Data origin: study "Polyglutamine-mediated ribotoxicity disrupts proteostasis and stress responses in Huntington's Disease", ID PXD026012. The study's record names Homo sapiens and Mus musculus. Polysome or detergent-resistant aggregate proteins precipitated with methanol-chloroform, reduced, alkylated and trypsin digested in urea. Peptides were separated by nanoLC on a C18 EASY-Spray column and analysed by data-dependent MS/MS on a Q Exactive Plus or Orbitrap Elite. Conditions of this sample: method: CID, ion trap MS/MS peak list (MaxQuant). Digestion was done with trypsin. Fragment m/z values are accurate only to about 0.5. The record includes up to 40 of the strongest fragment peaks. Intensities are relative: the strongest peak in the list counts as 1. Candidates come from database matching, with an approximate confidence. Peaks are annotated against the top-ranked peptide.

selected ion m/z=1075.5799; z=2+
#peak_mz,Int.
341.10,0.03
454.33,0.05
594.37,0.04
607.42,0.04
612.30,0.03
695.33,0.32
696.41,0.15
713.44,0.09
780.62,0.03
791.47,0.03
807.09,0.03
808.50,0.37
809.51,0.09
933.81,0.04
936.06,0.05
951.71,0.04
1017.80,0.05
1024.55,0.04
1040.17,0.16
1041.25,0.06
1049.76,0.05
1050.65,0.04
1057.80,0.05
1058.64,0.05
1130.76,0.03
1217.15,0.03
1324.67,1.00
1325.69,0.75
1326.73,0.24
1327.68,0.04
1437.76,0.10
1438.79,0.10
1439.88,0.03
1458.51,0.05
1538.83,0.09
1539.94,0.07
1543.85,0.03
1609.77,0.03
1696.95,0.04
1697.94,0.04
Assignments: y5+ 607.42; y11+ 1324.67; y12+ 1437.76; y13+ 1538.83; y14+ 1609.77; y15+ 1696.95; b3+ 341.10; b4+ 454.33; b6+ 612.30; b7+ 713.44; b14+ 1543.85; b6-H2O+ 594.37; b7-H2O+ 695.33; b8-H2O+ 808.50; b7-H2O+ M+1 696.41; b8-H2O+ M+1 809.51; y11+ M+1 1325.69; y12+ M+1 1438.79; y13+ M+1 1539.94
Proposed sequence: [Carbamidomethyl]-LIGLSATLPNYEDVATFLR
P(correct): 35%
Measured neutral mass: 2149.145 Da